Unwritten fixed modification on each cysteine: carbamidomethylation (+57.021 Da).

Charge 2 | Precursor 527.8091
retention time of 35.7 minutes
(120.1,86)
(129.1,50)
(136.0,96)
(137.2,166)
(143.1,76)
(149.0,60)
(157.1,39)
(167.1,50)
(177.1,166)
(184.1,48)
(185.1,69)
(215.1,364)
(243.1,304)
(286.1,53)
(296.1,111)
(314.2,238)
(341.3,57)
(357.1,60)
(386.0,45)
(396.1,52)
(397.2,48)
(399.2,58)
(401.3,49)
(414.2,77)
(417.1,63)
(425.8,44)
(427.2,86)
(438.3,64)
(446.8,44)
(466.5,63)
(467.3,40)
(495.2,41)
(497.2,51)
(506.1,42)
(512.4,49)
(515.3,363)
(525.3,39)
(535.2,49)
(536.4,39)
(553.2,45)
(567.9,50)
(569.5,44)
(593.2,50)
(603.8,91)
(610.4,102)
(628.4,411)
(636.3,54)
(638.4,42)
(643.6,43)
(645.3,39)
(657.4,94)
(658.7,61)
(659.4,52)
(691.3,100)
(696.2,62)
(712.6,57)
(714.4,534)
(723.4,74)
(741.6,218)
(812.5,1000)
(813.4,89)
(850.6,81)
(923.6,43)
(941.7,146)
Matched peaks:
| m/z | ion |
|---|---|
| 185.1 | y1 |
| 414.2 | y3 |
| 515.3 | y4 |
| 628.4 | y5 |
| 741.6 | y6 |
| 812.5 | y7 |
| 941.7 | y8 |
| 243.1 | b2 |
| 314.2 | b3 |
| 427.2 | b4 |
| 167.1 | y1-H2O |
| 396.1 | y3-H2O |
| 497.2 | y4-H2O |
| 610.4 | y5-H2O |
| 723.4 | y6-H2O |
| 923.6 | y8-H2O |
| 296.1 | b3-H2O |
| 215.1 | a2 |
| 399.2 | a4 |
| 512.4 | a5 |
| 813.4 | y7 M+1 |
Assignment: LEALITQTR(+10) (confidence 0.99)
Modified residues: a heavy SILAC label on R9
Molecular formula: C39[13C]6H81N9[15N]4O15
Precursor error: -2.0 ppm
Explained intensity: 56%
Precursor neutral mass: 1053.604 Da
Order not shown by the fragments: Q7-T8

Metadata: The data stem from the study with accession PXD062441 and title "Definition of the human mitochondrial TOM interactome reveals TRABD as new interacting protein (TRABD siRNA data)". The specimen is from Homo sapiens. Sample conditions: strain: HEK293 Flp-In T-REx; material: whole cell lysate; medium: SILAC DMEM high glucose with 10% dialyzed FBS; time: 72 h after siRNA transfection; silac mix: TRABD siRNA versus non-targeting siRNA. The proteins had been digested by trypsin. Recorded with HCD fragmentation (instrument: Orbitrap Ascend). Fragment m/z values are accurate only to about 0.5.